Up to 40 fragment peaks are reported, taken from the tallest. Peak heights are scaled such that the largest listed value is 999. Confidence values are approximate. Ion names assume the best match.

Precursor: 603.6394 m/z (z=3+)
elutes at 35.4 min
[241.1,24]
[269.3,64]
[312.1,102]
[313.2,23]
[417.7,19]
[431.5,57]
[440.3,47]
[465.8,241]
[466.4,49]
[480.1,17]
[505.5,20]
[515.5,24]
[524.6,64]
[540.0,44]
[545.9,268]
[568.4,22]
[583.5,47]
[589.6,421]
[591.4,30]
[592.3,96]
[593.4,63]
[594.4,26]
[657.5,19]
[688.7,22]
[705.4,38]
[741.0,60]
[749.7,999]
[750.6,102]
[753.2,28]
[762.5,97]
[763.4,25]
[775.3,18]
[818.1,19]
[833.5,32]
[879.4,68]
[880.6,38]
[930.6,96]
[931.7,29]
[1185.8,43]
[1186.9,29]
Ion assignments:
| m/z | ion |
|---|---|
| 312.1 | b2 |
| 440.3 | b8²⁺ |
| 465.8 | y10²⁺ |
| 524.6 | b10²⁺ |
| 545.9 | y17³⁺ |
| 592.3 | y6 |
| 688.7 | b14²⁺ |
| 705.4 | y7 |
| 749.7 | y16²⁺ |
| 753.2 | b15²⁺ |
| 762.5 | y8 |
| 763.4 | y8 13C |
| 833.5 | y9 |
| 879.4 | b8 |
| 880.6 | b8 13C |
| 930.6 | y10 |
| 931.7 | y10 13C |
| 1185.8 | y13 |
| 1186.9 | y13 13C |
Putative peptide: [+43.0058]-MHPSKPSAPAGISAESAK
Certainty: 0.85
Elemental formula: C76H125N23O26S | Monoisotopic mass: 1807.8887 Da | Mass error: +4.2 ppm | Intensity explained: 67% | Bonds covered: 10 of 17 | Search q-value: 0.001 | Measured neutral mass: 1807.896 Da | Residues the ladder does not order: P3-K5, P6-A8, S13-A14, S16-K18

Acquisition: Sample organism: Acidithiobacillus caldus. Reference proteome of the acidophilic sulfur-oxidising bacterium Acidithiobacillus caldus grown axenically in continuous culture, part of a biomining project studying planktonic and biofilm cells of single and mixed acidophile cultures on chalcopyrite. Protease for the digest: trypsin. Mass spectrometer: LTQ Orbitrap Elite. Fragmentation method: CID. MS2 resolution: low (0.5 m/z tolerance).